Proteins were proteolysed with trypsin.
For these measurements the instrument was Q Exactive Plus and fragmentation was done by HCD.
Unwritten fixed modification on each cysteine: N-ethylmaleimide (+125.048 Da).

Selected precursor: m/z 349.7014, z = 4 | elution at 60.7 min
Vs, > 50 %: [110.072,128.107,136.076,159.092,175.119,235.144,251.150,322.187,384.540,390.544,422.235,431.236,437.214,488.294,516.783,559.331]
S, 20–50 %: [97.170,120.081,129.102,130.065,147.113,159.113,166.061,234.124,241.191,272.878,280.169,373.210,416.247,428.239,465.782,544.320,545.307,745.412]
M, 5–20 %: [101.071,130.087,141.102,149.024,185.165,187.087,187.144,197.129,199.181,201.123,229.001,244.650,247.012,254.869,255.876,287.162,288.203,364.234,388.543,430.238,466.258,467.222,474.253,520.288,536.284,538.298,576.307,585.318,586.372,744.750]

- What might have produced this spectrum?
  IIHTSVWAGQKR
Assignment confidence: confident, 99%
Also possible: none

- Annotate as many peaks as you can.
  immonium Q = 101.071 | immonium H = 110.072 | immonium W = 159.092 | y1+ = 175.119 | a2+ = 199.181 | y4++ = 244.650 | y5++ = 280.169 | b3+ = 364.234 | y6++ = 373.210 | y10+++ = 390.544 | y11+++ = 428.239 | y8++ = 466.258 | b9-H2O++ = 474.253 | y4+ = 488.294 | y9++ = 516.783 | y5+ = 559.331 | y10-H2O++ = 576.307 | y10++ = 585.318 | y6+ = 745.412

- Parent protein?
  Pre-mRNA-processing-splicing factor 8 (Prp8, A1Z8U0), residues 1881 to 1892.